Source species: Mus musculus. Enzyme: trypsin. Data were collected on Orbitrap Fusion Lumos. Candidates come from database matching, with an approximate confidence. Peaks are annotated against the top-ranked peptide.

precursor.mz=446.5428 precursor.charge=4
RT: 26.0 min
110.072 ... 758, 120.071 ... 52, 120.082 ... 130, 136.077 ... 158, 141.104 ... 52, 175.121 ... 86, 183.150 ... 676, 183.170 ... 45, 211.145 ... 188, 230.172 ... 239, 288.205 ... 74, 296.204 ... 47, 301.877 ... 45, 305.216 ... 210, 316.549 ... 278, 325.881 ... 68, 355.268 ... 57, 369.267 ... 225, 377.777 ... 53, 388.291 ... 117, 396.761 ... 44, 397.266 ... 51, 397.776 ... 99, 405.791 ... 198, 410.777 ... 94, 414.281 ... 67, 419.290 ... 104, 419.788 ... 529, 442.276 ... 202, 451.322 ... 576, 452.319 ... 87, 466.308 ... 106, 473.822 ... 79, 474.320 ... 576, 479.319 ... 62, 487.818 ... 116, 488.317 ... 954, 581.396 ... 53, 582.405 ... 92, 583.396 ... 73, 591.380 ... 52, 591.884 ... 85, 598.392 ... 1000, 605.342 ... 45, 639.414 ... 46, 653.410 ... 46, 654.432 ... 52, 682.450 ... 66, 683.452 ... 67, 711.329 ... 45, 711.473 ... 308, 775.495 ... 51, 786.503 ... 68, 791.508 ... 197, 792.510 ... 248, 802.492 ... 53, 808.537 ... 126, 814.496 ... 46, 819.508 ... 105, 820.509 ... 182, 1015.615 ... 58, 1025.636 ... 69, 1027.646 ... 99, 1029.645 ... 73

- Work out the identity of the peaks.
  110.072 -> Imm-H, 120.082 -> Imm-F, 183.150 -> internal PL-CO, 211.145 -> internal PL, 305.216 -> cleaved tag, 325.881 -> b3+++, 369.267 -> b1++, 419.788 -> b2++, 451.322 -> y1, 488.317 -> b3++, 598.392 -> y2, 711.473 -> y3, 791.508 -> y4-NH3, 808.537 -> y4

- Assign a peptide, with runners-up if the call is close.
  [+304.2071]-K[+304.2071]THPLFK[+304.2071] - 99%

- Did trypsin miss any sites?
  No cut occurred after K1, so the count is 1.

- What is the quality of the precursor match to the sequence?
  Theory gives m/z 446.5407; the error is then +4.7 ppm.